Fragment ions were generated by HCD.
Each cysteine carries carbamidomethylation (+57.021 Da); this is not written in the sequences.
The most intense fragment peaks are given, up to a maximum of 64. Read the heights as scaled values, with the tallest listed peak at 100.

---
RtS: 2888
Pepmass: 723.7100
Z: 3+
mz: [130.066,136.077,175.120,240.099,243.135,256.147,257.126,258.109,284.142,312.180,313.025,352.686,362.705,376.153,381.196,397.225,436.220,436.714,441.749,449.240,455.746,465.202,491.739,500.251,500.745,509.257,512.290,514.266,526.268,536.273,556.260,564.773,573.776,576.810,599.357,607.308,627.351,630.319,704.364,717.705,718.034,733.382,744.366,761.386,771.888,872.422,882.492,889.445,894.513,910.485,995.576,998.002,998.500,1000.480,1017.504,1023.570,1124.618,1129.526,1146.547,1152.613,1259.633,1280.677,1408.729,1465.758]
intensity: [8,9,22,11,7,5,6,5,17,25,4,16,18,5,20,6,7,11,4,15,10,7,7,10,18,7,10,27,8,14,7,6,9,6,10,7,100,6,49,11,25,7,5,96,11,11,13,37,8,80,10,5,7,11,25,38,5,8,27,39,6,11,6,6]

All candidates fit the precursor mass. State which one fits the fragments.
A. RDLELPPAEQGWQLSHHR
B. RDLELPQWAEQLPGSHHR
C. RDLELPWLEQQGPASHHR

Final answer: C, RDLELPWLEQQGPASHHR.

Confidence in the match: confident, 99%
Fragment matches:
  175.120 y1
  240.099 EQ-H2O internal
  243.135 LE internal
  256.147 PW-CO internal
  257.126 QQ internal
  258.109 EQ internal
  284.142 PW internal
  312.180 y2
  352.686 y6(2+)
  362.705 b6(2+)
  381.196 y7(2+)
  397.225 LPW internal
  436.220 y8-H2O(2+)
  436.714 y8-NH3(2+)
  449.240 y3
  455.746 b7(2+)
  500.251 y9-H2O(2+)
  500.745 y9-NH3(2+)
  509.257 y9(2+)
  512.290 b8(2+)
  514.266 b4
  526.268 ELPW internal
  536.273 y4
  564.773 y10-H2O(2+)
  573.776 y10(2+)
  576.810 b9(2+)
  599.357 a5
  607.308 y5
  627.351 b5
  630.319 y11(2+)
  704.364 y6
  717.705 p-H2O(3+)
  718.034 p-NH3(3+)
  733.382 b12(2+)
  744.366 y7-NH3
  761.386 y7
  771.888 y13(2+)
  872.422 y8-NH3
  882.492 a7
  889.445 y8
  910.485 b7
  995.576 a8
  998.002 b17(2+)
  998.500 y17-NH3(2+)
  1000.480 y9-NH3
  1017.504 y9
  1023.570 b8
  1124.618 a9
  1129.526 y10-NH3
  1146.547 y10
  1152.613 b9
  1259.633 y11
  1280.677 b10
  1408.729 b11
  1465.758 b12